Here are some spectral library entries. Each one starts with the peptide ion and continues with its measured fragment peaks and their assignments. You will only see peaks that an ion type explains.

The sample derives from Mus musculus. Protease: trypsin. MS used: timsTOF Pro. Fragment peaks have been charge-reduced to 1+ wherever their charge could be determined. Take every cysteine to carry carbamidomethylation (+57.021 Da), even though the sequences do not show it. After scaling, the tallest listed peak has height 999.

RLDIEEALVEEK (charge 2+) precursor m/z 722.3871
258.143(27) y(2)-18 / 385.221(15) b(3) / 387.182(42) y(3)-18 / 470.759(28) b(8)^2
504.265(37) y(4) / 599.347(18) y(5)-18 / 627.340(56) b(5) / 713.397(24) prec-18^2
713.885(51) prec-17^2 / 756.387(139) b(6) / 799.433(17) y(7)-18 / 827.429(209) b(7)
940.510(209) b(8) / 1011.583(83) a(9) / 1039.576(148) b(9) / 1140.621(36) a(10)
1168.632(94) b(10) / 1297.642(23) b(11) / 1443.763(999) prec
Certainty: very high, 99%

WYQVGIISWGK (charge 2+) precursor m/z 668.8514
292.128(110) int(YQ) / 322.151(309) a(2) / 350.146(175) b(2) / 390.210(191) y(3)
461.178(166) b(3)-17 / 477.241(668) y(4) / 478.202(192) b(3) / 590.326(276) y(5)
617.278(101) b(5)-17 / 760.439(999) y(7) / 859.502(393) y(8) / 987.549(290) y(9)
Certainty: very high, 99%

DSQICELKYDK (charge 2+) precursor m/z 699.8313
262.139(47) y(2) / 303.128(41) a(3) / 313.118(163) b(3)-18 / 331.121(44) b(3)
403.165(138) int(ICE) / 407.193(35) y(3)-18 / 425.201(183) y(3) / 478.726(47) b(8)-18^2
531.259(127) int(CELK) / 553.299(243) y(4) / 590.295(79) y(9)-17^2 / 648.372(45) y(5)-18
666.379(185) y(5) / 733.279(83) b(6) / 777.406(32) y(6)-18 / 795.410(36) y(6)
828.353(59) b(7)-18 / 937.447(134) y(7)-18 / 955.455(999) y(7) / 1068.529(183) y(8)
1179.553(55) y(9)-17 / 1398.658(298) prec
Certainty: very high, 99%

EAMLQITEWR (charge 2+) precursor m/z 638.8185
245.131(50) int(ML) / 332.122(398) b(3) / 361.194(346) y(2) / 427.197(49) b(4)-18
473.262(72) y(7)^2 / 490.234(56) y(3) / 573.278(117) b(5) / 591.286(522) y(4)
686.350(146) b(6) / 704.370(448) y(5) / 815.399(419) y(6)-17 / 832.429(999) y(6)
945.523(378) y(7) / 1147.606(77) y(9)
Certainty: very high, 99%

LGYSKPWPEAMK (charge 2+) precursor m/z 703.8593
198.122(16) int(SK-18) / 216.134(29) int(SK) / 227.100(17) int(PE) / 284.138(65) int(PW)
298.139(49) int(PEA) / 308.125(27) int(GYS) / 334.174(53) b(3) / 403.193(41) b(4)-18
421.205(58) b(4) / 429.711(28) y(7)^2 / 478.234(50) y(4) / 557.267(22) y(5)-18
575.282(774) y(5) / 581.274(96) int(PWPEA) / 646.357(29) b(6) / 712.312(55) int(PWPEAM)
743.355(30) y(6)-18 / 761.365(169) y(6) / 832.437(33) b(7) / 858.415(999) y(7)
986.511(79) y(8) / 1073.538(102) y(9) / 1129.564(40) b(10) / 1260.602(23) b(11)
1293.626(206) y(11) / 1406.708(407) prec
Certainty: very high, 99%

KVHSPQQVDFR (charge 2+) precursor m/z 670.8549
322.186(130) y(2) / 347.220(53) b(3)-18 / 365.225(78) b(3) / 452.255(39) b(4)
568.273(21) int(PQQVD) / 788.414(18) b(7)-17 / 889.450(362) y(7) / 976.483(231) y(8)
1001.512(23) b(9)-18 / 1019.528(118) b(9) / 1095.525(169) y(9)-18 / 1113.540(331) y(9)
1212.612(87) y(10) / 1340.703(999) prec
Certainty: very high, 99%